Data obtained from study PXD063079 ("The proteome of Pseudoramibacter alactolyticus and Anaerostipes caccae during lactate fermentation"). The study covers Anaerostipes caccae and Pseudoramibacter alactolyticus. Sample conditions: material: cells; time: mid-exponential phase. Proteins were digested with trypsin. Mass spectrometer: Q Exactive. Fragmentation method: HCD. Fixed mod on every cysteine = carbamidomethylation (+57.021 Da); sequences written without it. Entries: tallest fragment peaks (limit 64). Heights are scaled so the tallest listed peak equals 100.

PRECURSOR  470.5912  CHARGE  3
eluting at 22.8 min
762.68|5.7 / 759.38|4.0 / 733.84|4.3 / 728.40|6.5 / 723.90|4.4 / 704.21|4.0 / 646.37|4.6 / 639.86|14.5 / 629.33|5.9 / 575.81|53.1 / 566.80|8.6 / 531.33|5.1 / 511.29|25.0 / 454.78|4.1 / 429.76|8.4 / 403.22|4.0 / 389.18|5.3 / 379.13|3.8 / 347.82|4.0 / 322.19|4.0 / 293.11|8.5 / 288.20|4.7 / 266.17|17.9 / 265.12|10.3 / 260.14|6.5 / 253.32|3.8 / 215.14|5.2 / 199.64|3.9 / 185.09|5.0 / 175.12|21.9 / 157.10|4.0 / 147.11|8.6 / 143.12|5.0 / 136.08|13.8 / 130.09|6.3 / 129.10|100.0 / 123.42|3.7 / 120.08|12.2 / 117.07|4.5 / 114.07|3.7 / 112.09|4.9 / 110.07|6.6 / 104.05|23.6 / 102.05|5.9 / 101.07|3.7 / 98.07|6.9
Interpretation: MKEYIVDSIRR
Match probability: 0.99
Elemental formula: C61H104N18O18S
Calculated mass: 1408.7497 Da
Mass error: +1.5 ppm
Explained intensity: 52%
From protein: Trigger factor (tig, E6MEG9)
Position in protein: 404-414
Neutral mass: 1408.752 Da
Peaks accounted for: 102.05: Imm-E; 104.05: Imm-M; 112.09: Imm-R-17; 136.08: Imm-Y; 175.12: y1; 260.14: b2; 265.12: int. EY-28; 266.17: y4^2; 293.11: int. EY; 389.18: b3; 429.76: y7^2; 511.29: y8^2; 531.33: y4; 566.80: y9-18^2; 575.81: y9^2; 629.33: y5-17; 639.86: y10^2; 646.37: y5; 728.40: y6-17